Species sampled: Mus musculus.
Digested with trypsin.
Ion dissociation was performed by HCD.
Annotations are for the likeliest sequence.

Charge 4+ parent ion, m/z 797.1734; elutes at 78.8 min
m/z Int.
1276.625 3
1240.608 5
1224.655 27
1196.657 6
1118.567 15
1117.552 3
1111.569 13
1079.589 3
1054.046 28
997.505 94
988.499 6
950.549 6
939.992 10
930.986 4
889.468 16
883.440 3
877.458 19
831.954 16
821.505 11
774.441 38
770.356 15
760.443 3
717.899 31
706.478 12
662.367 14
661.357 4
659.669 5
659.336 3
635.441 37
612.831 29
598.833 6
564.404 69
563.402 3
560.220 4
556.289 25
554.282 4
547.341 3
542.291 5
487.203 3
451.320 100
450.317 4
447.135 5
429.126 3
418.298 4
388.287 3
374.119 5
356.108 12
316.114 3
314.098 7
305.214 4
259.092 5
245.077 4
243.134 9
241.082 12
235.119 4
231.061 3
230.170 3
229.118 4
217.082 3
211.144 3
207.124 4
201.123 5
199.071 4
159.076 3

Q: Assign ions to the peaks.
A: 199.071 (int(DT-H2O)); 201.123 (int(ID-CO)); 207.124 (int(PH-CO)); 211.144 (int(IP)); 217.082 (int(DT)); 229.118 (int(ID)); 231.061 (int(DD)); 235.119 (int(PH)); 241.082 (int(EE-H2O)); 243.134 (int(LE)); 245.077 (int(ED)); 259.092 (int(EE)); 305.214 (whole tag); 316.114 (int(EDA)); 356.108 (int(EED-H2O)); 374.119 (int(EED)); 418.298 (b1); 447.135 (int(DDTD)); 451.320 (y1); 487.203 (int(DLEE)); 547.341 (b2); 554.282 (int(PLIDD)); 556.289 (b7++); 564.404 (y2); 612.831 (b8++); 635.441 (y3); 661.357 (b9++); 662.367 (b3); 706.478 (y4); 717.899 (b10++); 774.441 (b11++); 821.505 (y5); 831.954 (b12++); 877.458 (b5); 889.468 (b13++); 930.986 (b14-H2O++); 939.992 (b14++); 950.549 (y6); 988.499 (b15-H2O++); 997.505 (b15++); 1054.046 (b16++); 1079.589 (y7); 1111.569 (b7); 1118.567 (b17++); 1196.657 (a8); 1224.655 (b8); 1240.608 (b19++)

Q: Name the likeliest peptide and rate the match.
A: [+304.2071]-IEDSQPHIPLIDDTDLEEDAALK[+304.2071]
Match confidence: high
Close rivals: n/a

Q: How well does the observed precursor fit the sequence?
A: We calculate m/z 797.1732, so the error is +0.3 ppm.